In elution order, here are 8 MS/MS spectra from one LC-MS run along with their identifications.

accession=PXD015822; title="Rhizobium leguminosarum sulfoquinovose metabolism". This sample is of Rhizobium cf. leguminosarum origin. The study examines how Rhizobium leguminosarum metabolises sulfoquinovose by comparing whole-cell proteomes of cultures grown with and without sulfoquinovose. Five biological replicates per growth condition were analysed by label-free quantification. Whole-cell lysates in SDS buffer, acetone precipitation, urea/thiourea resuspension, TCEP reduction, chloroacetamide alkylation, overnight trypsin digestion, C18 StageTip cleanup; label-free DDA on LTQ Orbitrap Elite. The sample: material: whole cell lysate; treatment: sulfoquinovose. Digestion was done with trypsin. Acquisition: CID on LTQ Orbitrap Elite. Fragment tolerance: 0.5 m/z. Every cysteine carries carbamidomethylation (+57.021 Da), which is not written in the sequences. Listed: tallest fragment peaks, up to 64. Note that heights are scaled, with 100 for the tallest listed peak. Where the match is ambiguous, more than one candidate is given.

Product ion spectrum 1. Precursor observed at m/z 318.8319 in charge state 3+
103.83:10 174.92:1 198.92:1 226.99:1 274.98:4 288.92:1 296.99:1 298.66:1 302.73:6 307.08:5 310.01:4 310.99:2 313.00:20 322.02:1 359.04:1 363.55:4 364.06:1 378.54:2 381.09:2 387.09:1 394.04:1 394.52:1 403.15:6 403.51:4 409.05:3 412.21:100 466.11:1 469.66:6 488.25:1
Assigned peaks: y7++ (412.21), immonium M (103.83)
Candidates, best first: {"MPTHEIAR": 0.99}
Modified residues: none
Elemental formula: C40H67N13O12S
Share of listed intensity explained: 57%
Order taken from the database: P2-R8

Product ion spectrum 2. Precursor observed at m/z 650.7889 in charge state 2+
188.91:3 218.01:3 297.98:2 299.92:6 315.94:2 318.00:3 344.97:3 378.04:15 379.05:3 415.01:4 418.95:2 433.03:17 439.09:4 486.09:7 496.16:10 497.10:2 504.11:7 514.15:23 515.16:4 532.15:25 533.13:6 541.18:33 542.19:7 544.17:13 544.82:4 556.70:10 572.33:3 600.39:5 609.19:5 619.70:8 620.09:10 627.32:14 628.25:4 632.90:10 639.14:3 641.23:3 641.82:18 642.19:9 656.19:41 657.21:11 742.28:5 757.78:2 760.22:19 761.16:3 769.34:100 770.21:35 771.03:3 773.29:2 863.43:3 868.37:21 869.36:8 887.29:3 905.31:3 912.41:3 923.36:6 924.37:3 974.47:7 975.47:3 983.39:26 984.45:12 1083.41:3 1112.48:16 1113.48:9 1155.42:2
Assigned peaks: y2 +AK (218.01), y3 +C (378.04), y4 +Y (541.18), y5 +D (656.19), y6 +L (769.34), y7 +V (868.37), y8 +D (983.39), y9 +E (1112.48), y9++ (556.70), y10++ +S (600.39), b2 +TS (188.91), b3 +E (318.00), b4 +D (433.03), b5 +V (532.15), b7 +LD (760.22), b8 +Y (923.36), b9 +C (1083.41), y5-NH3 (639.14), b4-H2O (415.01), b5-H2O (514.15), b6-H2O (627.32), b7-H2O (742.28), b8-H2O (905.31), prec-H2O++ (641.82), y3 iso1 (379.05), b5-H2O iso1 (515.16), b5 iso1 (533.13), y4 iso1 (542.19), b6-H2O iso1 (628.25), y5 iso1 (657.21), b7 iso1 (761.16), y6 iso1 (770.21), y7 iso1 (869.36), b8 iso1 (924.37), y8 iso1 (984.45), y9 iso1 (1113.48)
Candidates, best first: {"TSEDVLDYCAK": 0.99}
Modified residues: only the fixed ones
Elemental formula: C54H85N13O22S
Share of listed intensity explained: 79%
Order taken from the database: A10-K11

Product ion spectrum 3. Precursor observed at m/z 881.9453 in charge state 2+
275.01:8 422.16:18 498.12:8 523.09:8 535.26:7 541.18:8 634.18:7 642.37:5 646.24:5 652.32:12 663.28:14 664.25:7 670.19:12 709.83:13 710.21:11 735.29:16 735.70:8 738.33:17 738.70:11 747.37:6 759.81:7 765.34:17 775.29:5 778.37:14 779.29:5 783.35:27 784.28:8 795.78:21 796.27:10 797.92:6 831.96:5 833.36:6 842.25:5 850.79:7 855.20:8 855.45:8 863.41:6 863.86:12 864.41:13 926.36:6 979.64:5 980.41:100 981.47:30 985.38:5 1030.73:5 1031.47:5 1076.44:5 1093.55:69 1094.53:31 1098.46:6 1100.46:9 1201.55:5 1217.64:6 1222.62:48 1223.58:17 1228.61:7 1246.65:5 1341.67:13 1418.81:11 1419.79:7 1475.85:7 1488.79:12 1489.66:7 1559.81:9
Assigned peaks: y3 +AGK (275.01), y4 +F (422.16), y5 +L (535.26), y6 +Q (663.28), y7 +D (778.37), y9 +TT (980.41), y10 +I (1093.55), y11 +E (1222.62), y13 +PV (1418.81), y13++ (709.83), y14 +G (1475.85), y14++ (738.33), y15++ +D (795.78), b6 (541.18), b7 +E (670.19), b8 +I (783.35), b10 +TT (985.38), b11 +D (1100.46), b12 +Q (1228.61), b13 +L (1341.67), b14 +F (1488.79), b15 +A (1559.81), y6-NH3 (646.24), y10-NH3 (1076.44), b6-H2O (523.09), b7-H2O (652.32), b8-H2O (765.34), a7 (642.37), y6 iso1 (664.25), y7 iso1 (779.29), b8 iso1 (784.28), y9 iso1 (981.47), y10 iso1 (1094.53), y11 iso1 (1223.58), y13 iso1 (1419.79), b14 iso1 (1489.66)
Candidates, best first: {"TADGPVEITTDQLFAGK": 0.99}
Modified residues: none
Elemental formula: C77H123N19O28
Share of listed intensity explained: 75%
Order taken from the database: T1-A2, P5-V6, G16-K17

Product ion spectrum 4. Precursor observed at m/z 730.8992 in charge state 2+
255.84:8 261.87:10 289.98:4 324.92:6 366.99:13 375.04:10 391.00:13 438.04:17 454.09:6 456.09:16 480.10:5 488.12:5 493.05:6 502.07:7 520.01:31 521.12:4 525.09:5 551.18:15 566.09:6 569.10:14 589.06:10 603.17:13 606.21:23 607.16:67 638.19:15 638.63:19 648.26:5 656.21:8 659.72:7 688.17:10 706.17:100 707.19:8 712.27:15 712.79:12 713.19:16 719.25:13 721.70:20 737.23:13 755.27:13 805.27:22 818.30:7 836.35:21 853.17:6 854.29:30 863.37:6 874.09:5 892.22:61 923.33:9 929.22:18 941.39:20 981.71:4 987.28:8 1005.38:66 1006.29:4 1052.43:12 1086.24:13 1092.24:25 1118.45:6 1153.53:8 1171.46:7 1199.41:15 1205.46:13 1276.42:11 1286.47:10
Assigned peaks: y2 +DR (289.98), y3 +T (391.00), y4 +E (520.01), y5 +S (607.16), y6 +V (706.17), y7 +V (805.27), y8 +S (892.22), y9 +I (1005.38), y10 +I (1118.45), y11 +S (1205.46), y11++ (603.17), y12 +A (1276.42), y12++ (638.63), b5 (456.09), b6 +I (569.10), b7 +S (656.21), b8 +V (755.27), b9 +V (854.29), b10 +S (941.39), b12 +ET (1171.46), b13 +D (1286.47), y4-H2O (502.07), y5-H2O (589.06), y6-H2O (688.17), y9-H2O (987.28), b4-H2O (324.92), b5-H2O (438.04), b6-H2O (551.18), b7-H2O (638.19), b8-H2O (737.23), b9-H2O (836.35), b10-H2O (923.33), b11-H2O (1052.43), b12-H2O (1153.53), prec-H2O++ (721.70), y4 iso1 (521.12), y6 iso1 (707.19), y9 iso1 (1006.29)
Candidates, best first: {"ALASIISVVSETDR": 0.99}
Modified residues: none
Elemental formula: C62H109N17O23
Share of listed intensity explained: 73%
Order taken from the database: A1-L2

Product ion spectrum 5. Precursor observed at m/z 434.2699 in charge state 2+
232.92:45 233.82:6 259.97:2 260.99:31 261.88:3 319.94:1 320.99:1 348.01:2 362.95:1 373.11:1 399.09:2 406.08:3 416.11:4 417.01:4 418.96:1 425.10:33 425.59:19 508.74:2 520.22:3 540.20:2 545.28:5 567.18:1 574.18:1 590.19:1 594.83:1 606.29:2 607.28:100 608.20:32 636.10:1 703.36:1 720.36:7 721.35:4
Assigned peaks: y4 (520.22), y5 +S (607.28), y6 +L (720.36), b2 +FL (260.99), b3 +S (348.01), b6 +FLL (721.35), a2 (232.92), prec-H2O++ (425.10)
Candidates, best first: {"FLSFLLK": 0.99}
Modified residues: none
Elemental formula: C45H70N8O9
Share of listed intensity explained: 70%
Order taken from the database: F4-L6

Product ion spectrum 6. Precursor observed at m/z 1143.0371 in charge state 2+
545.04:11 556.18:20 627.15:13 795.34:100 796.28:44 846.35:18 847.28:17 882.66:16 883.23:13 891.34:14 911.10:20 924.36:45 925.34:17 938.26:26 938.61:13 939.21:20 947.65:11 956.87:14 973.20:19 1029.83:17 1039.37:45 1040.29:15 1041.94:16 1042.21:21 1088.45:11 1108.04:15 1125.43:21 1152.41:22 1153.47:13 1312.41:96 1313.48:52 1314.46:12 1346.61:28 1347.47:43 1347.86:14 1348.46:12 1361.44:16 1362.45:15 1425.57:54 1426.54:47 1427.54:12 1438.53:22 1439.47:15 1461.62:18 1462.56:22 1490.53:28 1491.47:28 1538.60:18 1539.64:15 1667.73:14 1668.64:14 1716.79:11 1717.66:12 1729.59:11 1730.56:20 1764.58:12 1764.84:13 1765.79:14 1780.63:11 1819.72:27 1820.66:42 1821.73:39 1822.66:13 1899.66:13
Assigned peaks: y5 (556.18), y6 +A (627.15), y8 +PA (795.34), y9 +E (924.36), y10 +D (1039.37), y11 +L (1152.41), y12 +C (1312.41), y13 +L (1425.57), y14 +L (1538.60), y15 +E (1667.73), y16 +P (1764.84), y19++ +CTG (1041.94), b9 (973.20), b12 +CLD (1361.44), b13 +E (1490.53), b16 +PAA (1729.59), b18 +GL (1899.66), y8 iso1 (796.28), y9 iso1 (925.34), y10 iso1 (1040.29), y11 iso1 (1153.47), y12 iso1 (1313.48), b12 iso1 (1362.45), y13 iso1 (1426.54), b13 iso1 (1491.47), y14 iso1 (1539.64), y15 iso1 (1668.64), y16 iso1 (1765.79)
Candidates, best first: {"AMCTGPELLCLDEPAAGLNPR": 0.99}
Modified residues: only the fixed ones
Elemental formula: C95H157N27O32S3
Share of listed intensity explained: 55%
Order taken from the database: A1-M2, C3-G5, P14-A15, G17-L18, N19-R21

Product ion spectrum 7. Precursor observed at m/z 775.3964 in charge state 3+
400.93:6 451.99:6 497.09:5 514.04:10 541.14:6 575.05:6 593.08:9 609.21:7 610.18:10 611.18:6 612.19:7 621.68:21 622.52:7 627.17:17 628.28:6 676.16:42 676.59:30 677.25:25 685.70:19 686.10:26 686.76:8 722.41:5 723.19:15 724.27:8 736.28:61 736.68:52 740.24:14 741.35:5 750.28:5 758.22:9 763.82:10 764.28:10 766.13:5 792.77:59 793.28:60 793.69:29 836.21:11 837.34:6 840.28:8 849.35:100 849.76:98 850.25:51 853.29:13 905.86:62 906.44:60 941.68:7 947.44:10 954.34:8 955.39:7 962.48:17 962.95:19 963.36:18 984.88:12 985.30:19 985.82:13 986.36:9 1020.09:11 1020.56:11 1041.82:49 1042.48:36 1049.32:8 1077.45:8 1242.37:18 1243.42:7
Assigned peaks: y10++ (621.68), y11++ +Q (686.10), y12++ +T (736.28), y13++ +L (793.28), y14++ +I (849.35), y15++ +L (905.86), y16++ +L (962.95), y17++ +D (1020.09), y18++ +N (1077.45), b5 (514.04), b6 +L (627.17), b8 +IL (853.29), b6-H2O (609.21), b6-NH3 (610.18), b7-H2O (722.41), b7 or b14++ (740.24), b6 iso1 (628.28)
Candidates, best first: {"GNNDLLILTQPDAIEEIHYR": 0.90}
Modified residues: none
Elemental formula: C102H162N28O34
Share of listed intensity explained: 34%
Order taken from the database: G1-N2, P11-R20

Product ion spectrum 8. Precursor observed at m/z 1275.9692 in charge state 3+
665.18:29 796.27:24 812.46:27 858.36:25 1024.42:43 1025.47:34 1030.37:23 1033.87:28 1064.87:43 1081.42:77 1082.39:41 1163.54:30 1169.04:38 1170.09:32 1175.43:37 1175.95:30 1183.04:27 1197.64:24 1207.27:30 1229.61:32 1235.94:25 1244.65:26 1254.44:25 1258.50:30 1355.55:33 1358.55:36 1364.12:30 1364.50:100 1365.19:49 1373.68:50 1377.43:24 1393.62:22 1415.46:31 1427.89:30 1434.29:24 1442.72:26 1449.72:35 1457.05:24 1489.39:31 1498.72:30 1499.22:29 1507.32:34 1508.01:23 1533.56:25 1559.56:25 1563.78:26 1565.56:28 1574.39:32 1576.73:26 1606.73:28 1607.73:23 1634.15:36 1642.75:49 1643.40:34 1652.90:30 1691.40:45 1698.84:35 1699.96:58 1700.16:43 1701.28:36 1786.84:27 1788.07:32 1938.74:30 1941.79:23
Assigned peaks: y8 (812.46), y10 +PD (1024.42), y11 +G (1081.42), y13++ +TF (665.18), y22++ (1064.87), y26++ (1235.94), y30++ (1457.05), y32++ +IV (1563.78), b15 (1427.89), b18 +SIA (1698.84), b21 +GDA (1941.79), b29++ (1373.68), b32++ +GPD (1508.01), b34++ +PT (1606.73), b35++ +A (1642.75), b9-H2O (796.27), b26-H2O++ (1183.04), b29-H2O++ (1364.12), b32-H2O++ (1498.72), y10 iso1 (1025.47), y11 iso1 (1082.39)
Candidates, best first: {"ATLVSGDGIVSNELASIAGDAVAGTLNTFGPDPTANPANK": 0.90}
Modified residues: none
Elemental formula: C164H265N45O60
Share of listed intensity explained: 34%
Order taken from the database: A1-G8, I9-V10, S11-L14, S16-A18, G19-A21, V22-N27, T28-F29, P31-D32, P33-T34, N36-K40